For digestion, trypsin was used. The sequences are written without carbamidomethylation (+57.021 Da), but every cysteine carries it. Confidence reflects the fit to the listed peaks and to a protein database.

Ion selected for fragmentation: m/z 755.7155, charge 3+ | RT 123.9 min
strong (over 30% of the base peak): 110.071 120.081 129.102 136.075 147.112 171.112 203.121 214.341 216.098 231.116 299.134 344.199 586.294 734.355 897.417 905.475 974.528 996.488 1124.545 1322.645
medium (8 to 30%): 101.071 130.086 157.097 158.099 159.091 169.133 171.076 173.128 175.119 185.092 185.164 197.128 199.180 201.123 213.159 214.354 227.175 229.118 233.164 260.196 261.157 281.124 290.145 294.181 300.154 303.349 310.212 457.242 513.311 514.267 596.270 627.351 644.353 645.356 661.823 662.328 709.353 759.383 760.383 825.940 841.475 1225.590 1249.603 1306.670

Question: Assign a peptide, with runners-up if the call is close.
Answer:
1) MLVLTSPSNPTGAVYSEEELK - near certain, 98%

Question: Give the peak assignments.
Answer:
147.112 → y1
260.196 → y2
734.355 → y6
897.417 → y7
996.488 → y8
1124.545 → y10
1225.590 → y11
1322.645 → y12
661.823 → y12^2+
344.199 → b3
129.102 → y1-H2O
130.086 → y1-NH3
627.351 → b6-H2O
281.124 → internal PSN-H2O
299.134 → internal PSN
136.075 → Y immonium
662.328 → y12^2+ M+1

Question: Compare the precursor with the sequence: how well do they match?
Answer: m/z calculated: 755.7155. Resulting error: 0.0 ppm.

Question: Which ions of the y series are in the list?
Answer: y1, y2, y6, y7, y8, y10, y11 and y12.

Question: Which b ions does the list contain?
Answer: b3.

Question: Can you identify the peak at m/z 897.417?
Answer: The ion y7 accounts for m/z 897.417: the last 7 residues (YSEEELK), charge 1+.